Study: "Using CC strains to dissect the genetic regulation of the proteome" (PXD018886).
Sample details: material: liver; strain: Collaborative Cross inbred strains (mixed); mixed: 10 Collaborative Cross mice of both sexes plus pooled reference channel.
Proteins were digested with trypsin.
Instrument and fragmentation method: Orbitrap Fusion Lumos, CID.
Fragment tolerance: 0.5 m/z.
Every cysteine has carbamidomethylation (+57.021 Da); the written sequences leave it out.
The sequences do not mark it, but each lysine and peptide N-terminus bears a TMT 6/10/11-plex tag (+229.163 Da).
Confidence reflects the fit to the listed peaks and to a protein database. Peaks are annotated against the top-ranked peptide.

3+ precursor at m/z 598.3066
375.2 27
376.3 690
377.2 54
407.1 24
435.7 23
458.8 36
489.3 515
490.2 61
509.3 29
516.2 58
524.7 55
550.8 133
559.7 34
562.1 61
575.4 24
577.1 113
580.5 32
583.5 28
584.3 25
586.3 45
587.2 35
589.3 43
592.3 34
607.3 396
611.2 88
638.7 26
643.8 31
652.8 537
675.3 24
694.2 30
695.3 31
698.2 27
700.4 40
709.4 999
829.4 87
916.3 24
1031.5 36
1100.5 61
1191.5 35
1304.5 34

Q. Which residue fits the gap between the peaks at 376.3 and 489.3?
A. Gap: 113.0 | Match: leucine or isoleucine (L/I) | Residue mass: 113.1

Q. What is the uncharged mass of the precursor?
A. 1791.898 Da, i.e. (m/z − 1.00728) × 3.

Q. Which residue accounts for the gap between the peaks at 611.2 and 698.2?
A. The gap is 87.0, which matches serine (S), residue mass 87.0.

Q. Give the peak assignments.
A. y1 +K = 376.3 | y2 +I = 489.3 | b1 +M(+15.99) = 377.2 | b3 +YA = 611.2 | b4 +S = 698.2 | b5 +M = 829.4 | b6^2 +S = 458.8 | b7 +D = 1031.5 | b7^2 = 516.2 | b8 +C = 1191.5 | b9 +L = 1304.5 | b9^2 = 652.8 | b9-H2O^2 = 643.8 | y2 isotope = 490.2

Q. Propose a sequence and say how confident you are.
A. {"M(+15.99)YASMSDCLIK": "99%"}

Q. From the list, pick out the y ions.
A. y1 and y2.

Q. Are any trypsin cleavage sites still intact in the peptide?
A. Missed sites: 0.

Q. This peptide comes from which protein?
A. Mitochondrial glutamate carrier 1 (Slc25a22, Q9D6M3), residues 45 to 55.